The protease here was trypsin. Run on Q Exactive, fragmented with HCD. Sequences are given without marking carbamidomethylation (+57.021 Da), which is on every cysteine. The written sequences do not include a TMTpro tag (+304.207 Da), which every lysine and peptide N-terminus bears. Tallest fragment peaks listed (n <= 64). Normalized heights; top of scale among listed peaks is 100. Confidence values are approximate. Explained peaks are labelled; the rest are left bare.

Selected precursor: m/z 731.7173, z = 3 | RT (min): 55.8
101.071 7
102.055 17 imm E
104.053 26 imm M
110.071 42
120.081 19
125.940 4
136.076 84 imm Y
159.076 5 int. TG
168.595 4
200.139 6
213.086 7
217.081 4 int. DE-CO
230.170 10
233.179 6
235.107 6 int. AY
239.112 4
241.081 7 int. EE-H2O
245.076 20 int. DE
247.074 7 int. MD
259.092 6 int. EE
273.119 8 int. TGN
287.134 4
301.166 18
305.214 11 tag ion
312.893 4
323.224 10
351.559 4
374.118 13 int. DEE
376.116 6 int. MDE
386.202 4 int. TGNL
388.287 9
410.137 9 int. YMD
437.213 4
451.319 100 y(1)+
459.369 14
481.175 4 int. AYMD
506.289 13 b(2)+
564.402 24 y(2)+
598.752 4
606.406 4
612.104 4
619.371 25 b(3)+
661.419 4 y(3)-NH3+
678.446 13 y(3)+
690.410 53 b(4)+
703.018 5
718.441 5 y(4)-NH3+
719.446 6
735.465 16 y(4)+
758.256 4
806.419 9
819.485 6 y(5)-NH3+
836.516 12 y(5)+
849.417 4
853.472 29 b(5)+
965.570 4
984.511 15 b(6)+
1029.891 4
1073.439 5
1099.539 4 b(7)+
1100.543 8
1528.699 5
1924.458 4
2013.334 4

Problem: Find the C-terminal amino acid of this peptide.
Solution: Lysine, i.e. K.

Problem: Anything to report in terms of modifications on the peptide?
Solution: No reportable modification.

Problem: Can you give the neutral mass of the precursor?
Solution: The m/z less the proton mass (1.00728), all multiplied by 3, is 2192.130 Da.

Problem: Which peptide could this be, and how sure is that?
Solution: NSIAYMDEETGNLK
Reliability: confident

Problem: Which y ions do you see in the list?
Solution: y1, y2, y3, y4 and y5.